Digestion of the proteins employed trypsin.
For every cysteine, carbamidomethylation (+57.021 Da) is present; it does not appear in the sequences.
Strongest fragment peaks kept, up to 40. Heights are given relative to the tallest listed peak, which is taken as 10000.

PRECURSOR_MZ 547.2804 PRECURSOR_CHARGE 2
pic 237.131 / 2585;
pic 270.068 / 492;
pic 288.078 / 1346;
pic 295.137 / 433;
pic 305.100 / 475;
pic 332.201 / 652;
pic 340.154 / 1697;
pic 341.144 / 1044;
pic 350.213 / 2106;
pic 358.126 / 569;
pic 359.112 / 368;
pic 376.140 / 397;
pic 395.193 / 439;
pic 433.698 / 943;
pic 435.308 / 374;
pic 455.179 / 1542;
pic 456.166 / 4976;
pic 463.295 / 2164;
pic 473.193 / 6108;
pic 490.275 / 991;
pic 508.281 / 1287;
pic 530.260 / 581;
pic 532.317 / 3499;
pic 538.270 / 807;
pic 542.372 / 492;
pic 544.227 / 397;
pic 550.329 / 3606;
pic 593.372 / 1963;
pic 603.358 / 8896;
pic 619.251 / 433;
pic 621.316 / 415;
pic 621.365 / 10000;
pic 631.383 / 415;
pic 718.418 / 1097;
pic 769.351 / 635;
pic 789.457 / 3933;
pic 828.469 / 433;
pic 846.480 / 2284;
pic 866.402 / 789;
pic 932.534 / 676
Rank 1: HVIISAPAGND
ID confidence: confident
Modifications: none
Theoretical neutral mass: 1092.5564 Da
Mass error: -9.3 ppm
Explained intensity: 86%
Cleavages seen: 8 of 10
Measured neutral mass: 1092.546 Da
Peptide ends: one end was not made by the enzyme
Order taken from the database: H1-V2, N10-D11
What each peak is: b2 237.131; y3-NH3 288.078; y3 305.100; b3-H2O 332.201; int PAGN 340.154; b3 350.213; y4-H2O 358.126; y4-NH3 359.112; y4 376.140; y5-H2O 455.179; y5-NH3 456.166; b4 463.295; y5 473.193; b5-H2O 532.317; parent-H2O++ 538.270; y6 544.227; b5 550.329; a6 593.372; b6-H2O 603.358; b6 621.365; b7 718.418; b8 789.457; b9-H2O 828.469; b9 846.480